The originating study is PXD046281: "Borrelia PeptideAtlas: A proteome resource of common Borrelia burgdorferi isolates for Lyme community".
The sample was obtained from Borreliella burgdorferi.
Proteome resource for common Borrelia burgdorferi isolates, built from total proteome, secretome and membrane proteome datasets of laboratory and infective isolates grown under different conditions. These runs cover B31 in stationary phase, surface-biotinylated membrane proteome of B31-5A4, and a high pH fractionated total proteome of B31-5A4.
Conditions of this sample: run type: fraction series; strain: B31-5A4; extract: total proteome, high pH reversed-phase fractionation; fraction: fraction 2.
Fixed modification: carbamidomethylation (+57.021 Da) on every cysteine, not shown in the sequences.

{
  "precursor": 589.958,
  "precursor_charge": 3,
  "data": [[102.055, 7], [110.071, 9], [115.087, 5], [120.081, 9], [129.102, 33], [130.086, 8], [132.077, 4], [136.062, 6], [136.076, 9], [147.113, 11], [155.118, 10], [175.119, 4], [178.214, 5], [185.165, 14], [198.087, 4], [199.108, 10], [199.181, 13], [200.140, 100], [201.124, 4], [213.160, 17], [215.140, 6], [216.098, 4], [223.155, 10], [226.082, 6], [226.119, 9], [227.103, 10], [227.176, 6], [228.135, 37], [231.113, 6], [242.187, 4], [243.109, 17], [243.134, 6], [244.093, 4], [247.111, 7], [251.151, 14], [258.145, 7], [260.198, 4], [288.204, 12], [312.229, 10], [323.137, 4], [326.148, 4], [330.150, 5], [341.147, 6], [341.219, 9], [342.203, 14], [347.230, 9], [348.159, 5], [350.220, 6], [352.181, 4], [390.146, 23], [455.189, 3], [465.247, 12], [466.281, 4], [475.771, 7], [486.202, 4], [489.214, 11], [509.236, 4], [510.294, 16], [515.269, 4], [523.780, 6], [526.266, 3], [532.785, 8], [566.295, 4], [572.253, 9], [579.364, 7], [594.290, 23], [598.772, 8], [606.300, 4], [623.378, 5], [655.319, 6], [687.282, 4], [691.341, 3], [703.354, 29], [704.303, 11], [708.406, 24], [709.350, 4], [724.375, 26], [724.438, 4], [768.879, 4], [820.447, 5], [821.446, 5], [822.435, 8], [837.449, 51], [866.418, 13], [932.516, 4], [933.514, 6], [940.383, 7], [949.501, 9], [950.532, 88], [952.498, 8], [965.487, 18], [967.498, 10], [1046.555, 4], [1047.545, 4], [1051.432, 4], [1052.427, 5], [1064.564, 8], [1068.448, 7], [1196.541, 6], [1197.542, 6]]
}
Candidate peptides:
#1 NQM[Oxidation]VTNPENTIYSIK (0.99)
PTMs: oxidation on M3
Chemical formula: C75H122N20O27S
Monoisotopic mass: 1766.8509 Da
Peaks accounted for:
102.055 → imm(E)
129.102 → y1-H2O
130.086 → y1-NH3
136.076 → imm(Y)
147.113 → y1
226.082 → b2-NH3
242.187 → y2-H2O
243.109 → b2
260.198 → y2
326.148 → b3-CH4SO
347.230 → y3
390.146 → b3
489.214 → b4
510.294 → y4
523.780 → y9-H2O^2
526.266 → b5-CH4SO
532.785 → y9^2
572.253 → b5-H2O
623.378 → y5
687.282 → b6-NH3
704.303 → b6
821.446 → y7-NH3
949.501 → y8-H2O
1046.555 → y9-H2O
1047.545 → y9-NH3
1064.564 → y9